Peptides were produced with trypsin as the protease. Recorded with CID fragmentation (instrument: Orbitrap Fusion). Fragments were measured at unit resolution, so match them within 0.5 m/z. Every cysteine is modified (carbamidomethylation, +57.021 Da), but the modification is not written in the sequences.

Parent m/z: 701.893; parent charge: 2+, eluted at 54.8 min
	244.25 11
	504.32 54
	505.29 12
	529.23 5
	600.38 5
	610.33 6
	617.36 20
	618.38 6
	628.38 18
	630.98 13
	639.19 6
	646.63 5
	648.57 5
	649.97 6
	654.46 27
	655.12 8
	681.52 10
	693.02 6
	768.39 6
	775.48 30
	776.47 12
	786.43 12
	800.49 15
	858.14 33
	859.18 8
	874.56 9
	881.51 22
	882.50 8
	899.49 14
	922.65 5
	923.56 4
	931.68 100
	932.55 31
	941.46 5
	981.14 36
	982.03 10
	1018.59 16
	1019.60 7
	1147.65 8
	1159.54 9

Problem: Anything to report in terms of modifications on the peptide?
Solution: No modification to report.

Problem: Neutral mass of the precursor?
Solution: Result 1401.771 Da; calc: (m/z − 1.00728) × 2.

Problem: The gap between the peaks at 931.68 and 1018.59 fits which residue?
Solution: They sit 86.91 apart, and that matches serine (S) (residue mass 87.03).

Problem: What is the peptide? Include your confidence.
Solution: AAIESGVASLPYPK
Est. probability: 99%

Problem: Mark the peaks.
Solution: 931.68 (y9) | 504.32 (y4) | 932.55 (y9 iso1) | 775.48 (y7) | 881.51 (b10-H2O) | 617.36 (y5) | 628.38 (b7) | 1018.59 (y10) | 899.49 (b10) | 630.98 (y12++) | 505.29 (y4 iso1) | 776.47 (y7 iso1) | 786.43 (b9) | 244.25 (y2) | 681.52 (b8-H2O) | 874.56 (y8) | 1159.54 (b12) | 1147.65 (y11) | 1019.60 (y10 iso1) | 618.38 (y5 iso1) | 768.39 (b9-H2O) | 693.02 (p-H2O++) | 610.33 (b7-H2O) | 529.23 (b6)